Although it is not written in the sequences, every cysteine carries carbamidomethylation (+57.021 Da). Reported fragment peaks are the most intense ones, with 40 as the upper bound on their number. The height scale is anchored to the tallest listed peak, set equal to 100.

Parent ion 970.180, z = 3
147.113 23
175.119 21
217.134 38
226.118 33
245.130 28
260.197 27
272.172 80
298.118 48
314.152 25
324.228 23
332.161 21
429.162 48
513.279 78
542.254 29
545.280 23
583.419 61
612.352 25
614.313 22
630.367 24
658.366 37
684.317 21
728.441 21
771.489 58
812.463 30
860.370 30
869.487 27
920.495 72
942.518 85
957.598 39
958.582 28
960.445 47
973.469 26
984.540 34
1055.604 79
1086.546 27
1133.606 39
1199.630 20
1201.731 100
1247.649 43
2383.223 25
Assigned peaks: 175.119: y1 +R | 513.279: y5 | 612.352: y6 +V | 812.463: y8 +TV | 984.540: y10 +TA | 614.313: b7 | 226.118: b3-H2O | 920.495: b10-H2O | 324.228: int(IPI)
Leading candidate: VGSAADIPINISETDLSQLTATVVPPSGR (confidence 0.60)
Neutral mass: 2907.518 Da

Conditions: Biological source: Cricetulus griseus. The study asks why mutant Chinese hamster ovary cells (CHO-MG) take up less polyamine and resist the polyamine synthesis inhibitor MGBG. Label-free membrane proteomics compared four biological replicates each of wild-type CHO and CHO-MG cells, alongside genome sequencing and knockdown or complementation of ATP13A3. Sample conditions: strain: CHO cells; material: cells; extract: membrane fraction. Protease: trypsin. Spectra were acquired on Q Exactive HF. These are deconvoluted peaks, so an ion of higher charge, the precursor included, can appear at its 1+ m/z.